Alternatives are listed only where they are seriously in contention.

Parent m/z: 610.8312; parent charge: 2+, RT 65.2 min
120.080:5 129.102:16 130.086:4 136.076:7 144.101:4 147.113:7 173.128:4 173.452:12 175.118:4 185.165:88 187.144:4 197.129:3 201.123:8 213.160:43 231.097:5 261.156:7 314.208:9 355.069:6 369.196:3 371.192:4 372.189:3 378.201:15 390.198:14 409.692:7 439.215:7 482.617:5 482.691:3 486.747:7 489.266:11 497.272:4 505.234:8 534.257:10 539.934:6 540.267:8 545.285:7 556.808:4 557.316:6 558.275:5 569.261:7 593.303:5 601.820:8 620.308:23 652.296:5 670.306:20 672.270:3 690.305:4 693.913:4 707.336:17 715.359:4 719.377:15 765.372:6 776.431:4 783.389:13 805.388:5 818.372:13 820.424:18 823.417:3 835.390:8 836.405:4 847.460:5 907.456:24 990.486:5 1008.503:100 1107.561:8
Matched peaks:
147.11,y1
261.16,y3
390.20,y4
489.27,y5
620.31,y6
719.38,y7
820.42,y8
907.46,y9
1008.50,y10
1107.56,y11
213.16,b2
314.21,b3
129.10,y1-H2O
130.09,y1-NH3
372.19,y4-H2O
990.49,y10-H2O
545.29,y11-H2O²⁺
185.17,a2
601.82,precursor-H2O²⁺
173.13,internal-VT-CO
201.12,internal-VT
Assignment: IVTSTVMVEGGK
Estimated confidence: 99%
Elemental formula: C52H93N13O18S
Calculated monoisotopic mass: 1219.6482 Da
Mass error: -0.3 ppm
Bonds covered: 10 of 11
Protein's organism: Enterocloster hominis

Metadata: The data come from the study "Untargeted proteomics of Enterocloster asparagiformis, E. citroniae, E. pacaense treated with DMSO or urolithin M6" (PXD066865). Cleaved with trypsin. Mass spectrometer: Orbitrap Fusion.